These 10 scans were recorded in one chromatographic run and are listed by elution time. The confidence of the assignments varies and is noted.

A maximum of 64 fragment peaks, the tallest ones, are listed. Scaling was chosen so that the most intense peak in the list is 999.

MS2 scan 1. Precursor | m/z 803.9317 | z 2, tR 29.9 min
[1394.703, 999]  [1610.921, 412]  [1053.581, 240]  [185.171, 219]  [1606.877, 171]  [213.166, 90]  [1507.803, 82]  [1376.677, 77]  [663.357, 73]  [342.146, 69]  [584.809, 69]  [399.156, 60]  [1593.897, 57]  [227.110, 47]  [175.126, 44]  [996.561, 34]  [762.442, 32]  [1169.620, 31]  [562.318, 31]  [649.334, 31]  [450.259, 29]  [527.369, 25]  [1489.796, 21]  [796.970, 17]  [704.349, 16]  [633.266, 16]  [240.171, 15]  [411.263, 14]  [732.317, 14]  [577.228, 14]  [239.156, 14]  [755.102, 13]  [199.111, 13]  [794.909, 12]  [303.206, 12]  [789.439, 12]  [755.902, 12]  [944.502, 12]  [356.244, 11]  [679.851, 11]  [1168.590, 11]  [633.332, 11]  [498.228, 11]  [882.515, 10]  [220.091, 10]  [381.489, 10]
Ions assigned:
  175.126 y1 +R
  562.318 y4 +C[+57.0215]VK
  663.357 y5 +T
  762.442 y6 +V
  450.259 y7^2+ +H
  996.561 y8 +P
  1053.581 y9 +G
  1168.590 y10 +D
  584.809 y10^2+
  649.334 y11^2+ +E
  1394.703 y12 +P
  1507.803 y13 +L
  213.166 b2 +VL
  944.502 b9
  1376.677 y12-H2O
  1489.796 y13-H2O
  185.171 a2
  794.909 precursor-H2O^2+
  1606.877 precursor
  199.111 internal PE-CO
  227.110 internal PE
  399.156 internal PEDG
  498.228 internal HVTC[+57.0215]
  633.266 internal PEDGPH
Proposed sequence: VLPEDGPHVTC[+57.0215]VKR (very strong, 99%)
Share of listed intensity explained: 75% | Measured neutral mass: 1605.849 Da

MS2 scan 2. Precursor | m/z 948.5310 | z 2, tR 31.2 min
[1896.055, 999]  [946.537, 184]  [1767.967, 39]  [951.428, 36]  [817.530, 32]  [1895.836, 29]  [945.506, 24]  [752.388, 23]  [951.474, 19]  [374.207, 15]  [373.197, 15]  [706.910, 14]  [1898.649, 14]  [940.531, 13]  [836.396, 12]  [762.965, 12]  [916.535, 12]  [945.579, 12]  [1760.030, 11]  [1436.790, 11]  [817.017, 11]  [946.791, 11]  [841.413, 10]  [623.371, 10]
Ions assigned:
  373.197 b3 +LC[+57.0215]V
  752.388 b6 +LHE
  1896.055 precursor
Proposed sequence: LC[+57.0215]VLHEKTPVSERVTK (weak, 60%)
Measured neutral mass: 1895.047 Da

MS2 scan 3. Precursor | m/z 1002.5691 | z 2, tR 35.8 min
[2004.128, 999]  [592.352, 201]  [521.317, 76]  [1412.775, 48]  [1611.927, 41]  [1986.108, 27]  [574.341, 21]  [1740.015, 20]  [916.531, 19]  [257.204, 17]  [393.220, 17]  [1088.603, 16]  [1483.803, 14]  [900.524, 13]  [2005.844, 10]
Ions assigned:
  900.524 y8
  1088.603 y10 +ST
  1412.775 y13 +PQV
  1483.803 y14 +A
  1611.927 y15 +K
  1740.015 y16 +K
  393.220 b3 +YTK
  521.317 b4 +K
  592.352 b5 +A
  916.531 b8 +PQV
  574.341 b5-H2O
  2004.128 precursor
Proposed sequence: YTKKAPQVSTPTLVEVSR (strong, 90%)
Share of listed intensity explained: 96% | Protein: Albumin (ALB, P49822) | Measured neutral mass: 2003.124 Da

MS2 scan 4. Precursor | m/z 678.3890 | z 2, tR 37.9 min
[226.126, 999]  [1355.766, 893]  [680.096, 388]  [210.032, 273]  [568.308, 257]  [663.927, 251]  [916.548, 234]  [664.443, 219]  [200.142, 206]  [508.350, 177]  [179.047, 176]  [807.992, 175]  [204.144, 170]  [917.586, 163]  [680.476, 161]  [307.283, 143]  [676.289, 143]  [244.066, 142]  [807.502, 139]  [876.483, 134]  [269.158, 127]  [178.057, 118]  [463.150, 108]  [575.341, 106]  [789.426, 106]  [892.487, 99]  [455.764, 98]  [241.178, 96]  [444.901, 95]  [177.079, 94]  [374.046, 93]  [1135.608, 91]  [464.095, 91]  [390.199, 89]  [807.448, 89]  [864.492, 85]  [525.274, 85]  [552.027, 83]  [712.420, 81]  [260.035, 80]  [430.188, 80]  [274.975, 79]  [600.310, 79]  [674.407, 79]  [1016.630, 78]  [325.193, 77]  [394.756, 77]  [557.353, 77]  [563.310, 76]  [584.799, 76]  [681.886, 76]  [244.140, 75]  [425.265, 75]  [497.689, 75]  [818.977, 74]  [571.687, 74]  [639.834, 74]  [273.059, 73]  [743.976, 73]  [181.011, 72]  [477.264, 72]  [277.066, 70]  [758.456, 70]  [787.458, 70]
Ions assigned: no assignments
Proposed sequence: unknown
Measured neutral mass: 1354.763 Da

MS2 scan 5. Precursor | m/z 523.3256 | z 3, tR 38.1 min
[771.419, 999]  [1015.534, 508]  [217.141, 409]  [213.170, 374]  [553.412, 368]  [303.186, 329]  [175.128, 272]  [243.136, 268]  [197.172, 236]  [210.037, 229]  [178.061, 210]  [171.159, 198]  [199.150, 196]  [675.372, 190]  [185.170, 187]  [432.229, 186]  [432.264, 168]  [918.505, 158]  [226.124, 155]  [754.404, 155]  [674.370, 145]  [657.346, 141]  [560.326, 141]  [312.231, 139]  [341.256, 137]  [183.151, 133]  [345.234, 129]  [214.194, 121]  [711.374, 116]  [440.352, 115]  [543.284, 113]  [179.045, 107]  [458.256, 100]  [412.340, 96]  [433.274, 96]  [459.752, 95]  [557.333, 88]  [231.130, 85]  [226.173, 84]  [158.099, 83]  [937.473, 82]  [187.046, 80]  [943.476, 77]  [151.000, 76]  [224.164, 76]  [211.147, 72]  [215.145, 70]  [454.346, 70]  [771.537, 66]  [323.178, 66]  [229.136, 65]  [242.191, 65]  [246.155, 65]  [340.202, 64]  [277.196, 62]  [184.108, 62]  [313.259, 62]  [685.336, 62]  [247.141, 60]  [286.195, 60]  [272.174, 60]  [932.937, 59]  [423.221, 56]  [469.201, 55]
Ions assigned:
  175.128 y1 +R
  303.186 y2 +Q
  432.229 y3 +E
  560.326 y4 +K
  674.370 y5 +N
  771.419 y6 +P
  918.505 y7 +F
  459.752 y7^2+
  1015.534 y8 +P
  242.191 b2 +KL
  341.256 b3 +V
  553.412 b5 +VL
  277.196 b5^2+
  158.099 y1-NH3
  543.284 y4-NH3
  657.346 y5-NH3
  754.404 y6-NH3
  214.194 a2
  313.259 a3
  183.151 internal LP-CO
  199.150 internal VV
  211.147 internal LP
  312.231 internal LVV
  340.202 internal PNK
Proposed sequence: KLVVLPFPNKEQR (strong, 95%)
Share of listed intensity explained: 49% | Protein: Fetuin B (FETUB, A0A8C0NZ33) | Measured neutral mass: 1566.955 Da

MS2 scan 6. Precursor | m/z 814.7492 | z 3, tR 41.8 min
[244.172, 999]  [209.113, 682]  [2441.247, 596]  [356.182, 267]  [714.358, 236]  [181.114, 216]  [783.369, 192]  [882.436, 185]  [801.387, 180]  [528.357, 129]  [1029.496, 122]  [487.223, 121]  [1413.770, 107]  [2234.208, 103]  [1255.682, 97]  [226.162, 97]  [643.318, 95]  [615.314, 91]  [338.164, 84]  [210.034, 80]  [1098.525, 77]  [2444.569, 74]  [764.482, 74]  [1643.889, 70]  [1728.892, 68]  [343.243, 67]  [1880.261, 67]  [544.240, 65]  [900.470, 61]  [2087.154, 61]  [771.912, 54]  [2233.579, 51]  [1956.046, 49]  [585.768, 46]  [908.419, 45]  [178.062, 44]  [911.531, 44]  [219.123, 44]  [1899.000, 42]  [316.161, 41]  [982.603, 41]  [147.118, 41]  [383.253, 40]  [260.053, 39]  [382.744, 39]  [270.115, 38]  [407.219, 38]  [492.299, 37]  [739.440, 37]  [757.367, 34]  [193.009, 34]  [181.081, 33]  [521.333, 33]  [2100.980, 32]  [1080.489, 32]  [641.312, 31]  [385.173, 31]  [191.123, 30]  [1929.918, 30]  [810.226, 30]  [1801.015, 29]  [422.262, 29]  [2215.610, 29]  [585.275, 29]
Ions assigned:
  147.118 y1 +K
  244.172 y2 +P
  343.243 y3 +V
  528.357 y5 +GK
  764.482 y7 +HV
  382.744 y7^2+
  911.531 y8 +F
  982.603 y9 +A
  1255.682 y12 +SGE
  1413.770 y14 +SA
  771.912 y15^2+ +E
  1728.892 y17 +SV
  1899.000 y19 +VA
  1956.046 y20 +G
  2087.154 y21 +M
  2234.208 y22 +F
  209.113 b2 +HA
  356.182 b3 +F
  487.223 b4 +M
  544.240 b5 +G
  643.318 b6 +V
  714.358 b7 +A
  801.387 b8 +S
  900.470 b9 +V
  1029.496 b10 +E
  908.419 b18^2+
  226.162 y2-H2O
  338.164 b3-H2O
  783.369 b8-H2O
  882.436 b9-H2O
  1098.525 b11-H2O
  585.275 b12-H2O^2+
  757.367 b16-H2O^2+
  181.114 a2
  615.314 a6
  316.161 internal SVE
  422.262 internal HVGK
Proposed sequence: HAFMGVASVESASGEAFHVGKVPK (very strong, 99%)
Share of listed intensity explained: 75% | Protein: Alpha-2-HS-glycoprotein (AHSG, A0A8C0P2U0) | Measured neutral mass: 2441.226 Da

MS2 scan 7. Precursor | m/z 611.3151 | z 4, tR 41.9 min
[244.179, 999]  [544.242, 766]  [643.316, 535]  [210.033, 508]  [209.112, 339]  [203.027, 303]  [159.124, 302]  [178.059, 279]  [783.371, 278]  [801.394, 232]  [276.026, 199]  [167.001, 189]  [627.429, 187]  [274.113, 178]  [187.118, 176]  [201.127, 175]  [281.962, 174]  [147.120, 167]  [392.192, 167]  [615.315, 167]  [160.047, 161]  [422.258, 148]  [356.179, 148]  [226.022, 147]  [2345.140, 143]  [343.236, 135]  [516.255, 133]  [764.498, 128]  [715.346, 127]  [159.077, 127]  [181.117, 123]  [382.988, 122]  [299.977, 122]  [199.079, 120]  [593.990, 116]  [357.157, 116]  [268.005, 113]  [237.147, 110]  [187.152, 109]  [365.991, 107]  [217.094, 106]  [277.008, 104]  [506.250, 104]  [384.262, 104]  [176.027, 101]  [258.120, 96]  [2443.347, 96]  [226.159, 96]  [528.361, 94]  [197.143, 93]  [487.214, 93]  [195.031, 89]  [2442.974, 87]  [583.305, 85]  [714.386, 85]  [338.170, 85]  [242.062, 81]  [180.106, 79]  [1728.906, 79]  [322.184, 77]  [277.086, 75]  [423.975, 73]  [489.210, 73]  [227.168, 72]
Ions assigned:
  147.120 y1 +K
  244.179 y2 +P
  343.236 y3 +V
  528.361 y5 +GK
  627.429 y6 +V
  764.498 y7 +H
  1728.906 y17
  209.112 b2 +HA
  356.179 b3 +F
  487.214 b4 +M
  544.242 b5 +G
  643.316 b6 +V
  801.394 b8 +AS
  226.159 y2-H2O
  338.170 b3-H2O
  783.371 b8-H2O
  392.192 b8-H2O^2+
  506.250 b10-H2O^2+
  181.117 a2
  516.255 a5
  615.315 a6
  274.113 internal SGE
  384.262 internal VGKV
  422.258 internal HVGK
Proposed sequence: HAFMGVASVESASGEAFHVGKVPK (strong, 90%)
Share of listed intensity explained: 50% | Protein: Alpha-2-HS-glycoprotein (AHSG, A0A8C0P2U0) | Measured neutral mass: 2441.231 Da

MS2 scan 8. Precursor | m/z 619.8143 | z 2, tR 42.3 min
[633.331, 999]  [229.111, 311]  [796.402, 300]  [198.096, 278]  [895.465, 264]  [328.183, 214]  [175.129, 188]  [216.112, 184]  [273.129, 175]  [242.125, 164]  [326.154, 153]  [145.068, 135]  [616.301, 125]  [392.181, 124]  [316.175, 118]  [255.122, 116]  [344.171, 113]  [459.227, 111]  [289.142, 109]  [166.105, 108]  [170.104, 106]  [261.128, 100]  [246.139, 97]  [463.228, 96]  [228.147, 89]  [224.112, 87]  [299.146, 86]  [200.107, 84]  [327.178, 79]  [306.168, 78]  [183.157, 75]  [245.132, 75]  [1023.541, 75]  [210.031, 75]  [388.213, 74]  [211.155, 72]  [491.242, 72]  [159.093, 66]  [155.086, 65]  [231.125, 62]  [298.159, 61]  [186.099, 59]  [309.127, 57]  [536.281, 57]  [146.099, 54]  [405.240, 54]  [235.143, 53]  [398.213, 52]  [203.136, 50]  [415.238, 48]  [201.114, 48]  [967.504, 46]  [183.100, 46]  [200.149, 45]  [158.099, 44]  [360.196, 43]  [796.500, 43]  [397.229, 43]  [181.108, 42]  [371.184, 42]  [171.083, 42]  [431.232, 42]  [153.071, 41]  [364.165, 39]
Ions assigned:
  175.129 y1 +R
  306.168 y2 +M
  405.240 y3 +V
  536.281 y4 +M
  633.331 y5 +P
  796.402 y6 +Y
  895.465 y7 +V
  1023.541 y9 +GA
  145.068 b2 +GS
  273.129 b4 +AG
  344.171 b5 +A
  158.099 y1-NH3
  289.142 y2-NH3
  388.213 y3-NH3
  616.301 y5-NH3
  198.096 b3-H2O
  255.122 b4-H2O
  326.154 b5-H2O
  245.132 a4
  316.175 a5
  200.107 internal AGA
  328.183 internal PMV
  360.196 internal VYP
  459.227 internal PMVM
  491.242 internal VYPM
Proposed sequence: GSAGAVYPMVMR (very strong, 99%)
Share of listed intensity explained: 57% | Measured neutral mass: 1237.614 Da

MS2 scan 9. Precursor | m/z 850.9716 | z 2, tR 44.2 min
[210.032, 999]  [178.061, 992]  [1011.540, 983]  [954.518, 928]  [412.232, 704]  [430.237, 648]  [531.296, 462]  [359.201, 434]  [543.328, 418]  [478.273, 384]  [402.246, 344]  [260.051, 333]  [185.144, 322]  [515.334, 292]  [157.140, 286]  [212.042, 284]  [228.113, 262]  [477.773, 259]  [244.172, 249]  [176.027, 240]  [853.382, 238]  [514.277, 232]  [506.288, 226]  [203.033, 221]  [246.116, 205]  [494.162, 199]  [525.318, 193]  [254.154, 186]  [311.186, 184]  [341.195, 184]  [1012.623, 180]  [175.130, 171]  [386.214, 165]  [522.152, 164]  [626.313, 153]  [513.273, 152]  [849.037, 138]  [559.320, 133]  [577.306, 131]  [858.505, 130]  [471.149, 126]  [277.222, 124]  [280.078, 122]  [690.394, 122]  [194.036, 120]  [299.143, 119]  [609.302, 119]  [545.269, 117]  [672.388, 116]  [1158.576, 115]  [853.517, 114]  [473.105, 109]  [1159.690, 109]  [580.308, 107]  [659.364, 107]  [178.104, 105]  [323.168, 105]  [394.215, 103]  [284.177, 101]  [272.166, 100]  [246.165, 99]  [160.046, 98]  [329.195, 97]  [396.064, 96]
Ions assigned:
  531.296 y4
  659.364 y5 +Q
  954.518 y8 +PPT
  1011.540 y9 +G
  272.166 b3 +ALS
  430.237 b5 +GT
  543.328 b6 +L
  690.394 b7 +F
  386.214 y3-NH3
  514.277 y4-NH3
  254.154 b3-H2O
  412.232 b5-H2O
  525.318 b6-H2O
  672.388 b7-H2O
  157.140 a2
  244.172 a3
  402.246 a5
  515.334 a6
  246.116 internal SGT
  359.201 internal LSGT
Proposed sequence: ALSGTLFGPPTQQQQK (very strong, 99%)
Share of listed intensity explained: 45% | Protein: Apoptosis inhibitor of macrophage (CD5L, W8VYQ1) | Measured neutral mass: 1699.929 Da

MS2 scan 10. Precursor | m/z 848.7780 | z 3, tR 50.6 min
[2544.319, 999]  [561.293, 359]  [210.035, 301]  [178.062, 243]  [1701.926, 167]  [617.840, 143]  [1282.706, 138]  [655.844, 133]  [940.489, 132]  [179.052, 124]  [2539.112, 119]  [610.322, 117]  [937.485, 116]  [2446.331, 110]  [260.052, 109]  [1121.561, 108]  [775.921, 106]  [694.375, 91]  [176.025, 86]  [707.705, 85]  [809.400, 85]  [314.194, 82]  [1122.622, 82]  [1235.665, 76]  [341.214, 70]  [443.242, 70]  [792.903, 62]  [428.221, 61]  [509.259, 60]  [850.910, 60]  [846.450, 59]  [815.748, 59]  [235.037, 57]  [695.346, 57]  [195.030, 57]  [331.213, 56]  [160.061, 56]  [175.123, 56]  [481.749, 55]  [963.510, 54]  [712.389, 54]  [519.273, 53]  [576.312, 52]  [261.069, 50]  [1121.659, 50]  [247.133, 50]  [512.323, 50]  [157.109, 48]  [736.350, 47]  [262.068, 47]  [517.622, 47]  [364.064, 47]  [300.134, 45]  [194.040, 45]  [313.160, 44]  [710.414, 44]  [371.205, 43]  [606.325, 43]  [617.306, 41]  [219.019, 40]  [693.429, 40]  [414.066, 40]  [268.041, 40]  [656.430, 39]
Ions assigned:
  175.123 y1 +R
  331.213 y3 +VG
  694.375 y6 +YAE
  809.400 y7 +D
  937.485 y8 +K
  1121.561 y10 +PS
  561.293 y10^2+
  617.840 y11^2+ +L
  710.414 b6
  940.489 b8 +VM
  519.273 b9^2+ +P
  655.844 b11^2+ +IC[+57.0215]
  712.389 b12^2+ +L
  157.109 y1-H2O
  314.194 y3-NH3
  443.242 y4-NH3
  2544.319 precursor
  428.221 internal PSKD
Proposed sequence: VPIDERVMPIC[+57.0215]LPSKDYAEVGR (strong, 90%)
Share of listed intensity explained: 44% | Measured neutral mass: 2543.312 Da

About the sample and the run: Sample organism: Canis lupus familiaris. Label-free plasma proteomics examined how diabetes mellitus alters the canine plasma proteome and whether 90 days of daily oral astaxanthin supplementation, given alongside standard treatment, shifts it. Diabetic dogs were sampled before (day 0) and after (day 90) supplementation, and clinically healthy dogs were sampled once as controls. Plasma samples were pooled within each group before analysis. Experimental condition: material: blood plasma (pooled within group); health: diabetes mellitus; time: day 0; method: nano-LC C18, positive mode, Q-TOF compact, label-free. The digest was prepared with trypsin.